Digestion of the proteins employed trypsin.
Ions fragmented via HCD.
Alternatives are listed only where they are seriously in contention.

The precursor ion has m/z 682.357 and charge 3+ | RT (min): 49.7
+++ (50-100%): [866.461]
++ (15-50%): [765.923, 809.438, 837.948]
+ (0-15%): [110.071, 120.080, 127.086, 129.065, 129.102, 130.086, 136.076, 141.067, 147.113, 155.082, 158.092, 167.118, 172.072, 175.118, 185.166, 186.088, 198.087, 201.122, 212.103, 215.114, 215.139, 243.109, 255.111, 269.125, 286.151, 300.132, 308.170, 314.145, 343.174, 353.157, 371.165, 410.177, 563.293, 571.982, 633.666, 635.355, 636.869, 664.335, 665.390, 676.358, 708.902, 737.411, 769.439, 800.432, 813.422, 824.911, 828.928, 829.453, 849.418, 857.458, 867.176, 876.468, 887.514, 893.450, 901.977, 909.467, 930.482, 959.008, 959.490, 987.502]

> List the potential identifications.
AGGGAGGSGGSGPSAILRLPSYR
Confidence: 0.99

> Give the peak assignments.
  175.118 y1
  635.355 y5
  636.869 y11++
  665.390 y12++
  708.902 y13++
  737.411 y14++
  765.923 y15++
  809.438 y16++
  837.948 y17++
  866.461 y18++
  901.977 y19++
  930.482 y20++
  959.008 y21++
  987.502 y22++
  129.065 b2
  186.088 b3
  243.109 b4
  314.145 b5
  371.165 b6
  887.514 y7-NH3
  800.432 y16-H2O++
  857.458 y18-H2O++
  893.450 y19-NH3++
  353.157 b6-H2O
  410.177 b7-H2O
  158.092 a3
  215.114 a4
  286.151 a5
  343.174 a6
  676.358 precursor-H2O+++
  127.086 int(GP-CO)
  155.082 int(GP)
  172.072 int(GGG)
  136.076 Imm-Y